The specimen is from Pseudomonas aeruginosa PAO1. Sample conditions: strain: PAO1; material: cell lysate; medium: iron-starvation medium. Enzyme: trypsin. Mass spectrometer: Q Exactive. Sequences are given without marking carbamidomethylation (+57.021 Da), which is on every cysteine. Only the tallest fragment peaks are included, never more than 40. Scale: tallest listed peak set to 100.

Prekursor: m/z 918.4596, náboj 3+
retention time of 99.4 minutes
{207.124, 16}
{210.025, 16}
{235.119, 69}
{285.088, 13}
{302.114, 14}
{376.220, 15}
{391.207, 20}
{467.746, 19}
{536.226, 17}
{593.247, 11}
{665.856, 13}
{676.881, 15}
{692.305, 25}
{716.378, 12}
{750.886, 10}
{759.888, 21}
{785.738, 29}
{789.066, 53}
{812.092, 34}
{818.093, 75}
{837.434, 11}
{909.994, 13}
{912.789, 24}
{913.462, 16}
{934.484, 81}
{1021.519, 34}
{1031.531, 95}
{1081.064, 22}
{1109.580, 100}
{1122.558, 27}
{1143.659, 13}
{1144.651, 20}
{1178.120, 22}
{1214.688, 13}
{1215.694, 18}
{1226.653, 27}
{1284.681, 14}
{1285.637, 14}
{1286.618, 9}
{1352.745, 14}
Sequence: WDPHGVPRPQIGQYTSPGTTTTTQK
Posterior probability: 90%
Modified residues: none; Elemental formula: C121H185N35O39; Theoretical neutral mass: 2752.3569 Da; Share of listed intensity explained: 66%; Backbone bonds with an ion: 11 of 24; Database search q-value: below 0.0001; Protein: Fe(3+)-pyochelin receptor (fptA, P42512); Position in protein: 413-437; Protein's organism: Pseudomonas aeruginosa; Observed mass: 2752.357 Da; Order not shown by the fragments: W1-D2, P7-Q13, G18-T22, T23-K25
Ion assignments: 207.124 = internal PH-CO | 235.119 = internal PH | 302.114 = b2 | 376.220 = y3 | 391.207 = internal PHGV | 467.746 = y9²⁺ | 536.226 = b4 | 593.247 = b5 | 785.738 = y22³⁺ | 818.093 = y23³⁺ | 837.434 = y8 | 912.789 = precursor-NH3³⁺ | 934.484 = y9 | 1021.519 = y10 | 1031.531 = y19²⁺ | 1081.064 = y20²⁺ | 1109.580 = y21²⁺ | 1122.558 = y11 | 1178.120 = y22²⁺ | 1285.637 = y12